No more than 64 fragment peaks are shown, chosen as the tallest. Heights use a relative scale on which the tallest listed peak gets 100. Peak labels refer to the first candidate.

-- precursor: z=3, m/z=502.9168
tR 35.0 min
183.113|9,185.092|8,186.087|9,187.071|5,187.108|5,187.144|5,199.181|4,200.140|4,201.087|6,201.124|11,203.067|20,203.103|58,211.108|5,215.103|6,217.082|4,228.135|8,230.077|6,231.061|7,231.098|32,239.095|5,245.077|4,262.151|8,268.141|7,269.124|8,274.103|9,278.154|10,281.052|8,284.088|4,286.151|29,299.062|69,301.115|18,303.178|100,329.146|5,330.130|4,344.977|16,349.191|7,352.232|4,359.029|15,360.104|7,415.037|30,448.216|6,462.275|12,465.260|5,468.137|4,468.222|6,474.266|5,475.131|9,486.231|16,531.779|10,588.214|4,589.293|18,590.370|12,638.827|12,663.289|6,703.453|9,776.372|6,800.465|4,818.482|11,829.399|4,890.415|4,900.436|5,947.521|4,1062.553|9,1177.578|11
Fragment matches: 203.103 [a2], 231.098 [b2], 278.154 [y2], 330.130 [internal VDD], 349.191 [y3], 352.232 [y6^2], 360.104 [internal DDE], 462.275 [y4], 465.260 [y8-18^2], 474.266 [y8^2], 475.131 [internal DDED], 531.779 [y9^2], 589.293 [y10^2], 590.370 [y5], 638.827 [y11^2], 703.453 [y6], 800.465 [y7-18], 818.482 [y7], 947.521 [y8], 1062.553 [y9], 1177.578 [y10]
Likeliest peptide: TEVDDEDLKLAMK, 0.99
PTMs: none
Elemental formula: C63H107N15O25S
Mass error: +0.2 ppm
Matched intensity: 33%
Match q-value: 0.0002
Protein: Magnesium-chelatase 67 kDa subunit (bchD, Q93SW0)
Position in protein: 253-265
Taxon: Chlorobaculum tepidum
Measured neutral mass: 1505.729 Da
Stretches of unproven order: T1-E2, M12-K13

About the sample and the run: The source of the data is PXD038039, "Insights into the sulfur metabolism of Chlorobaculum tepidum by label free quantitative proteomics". Derived from Chlorobaculum tepidum TLS. The sample: material: extracellular sulfur globules; time: 40 hours post incubation. Proteolytic enzyme: trypsin. Peptide fragmentation: HCD.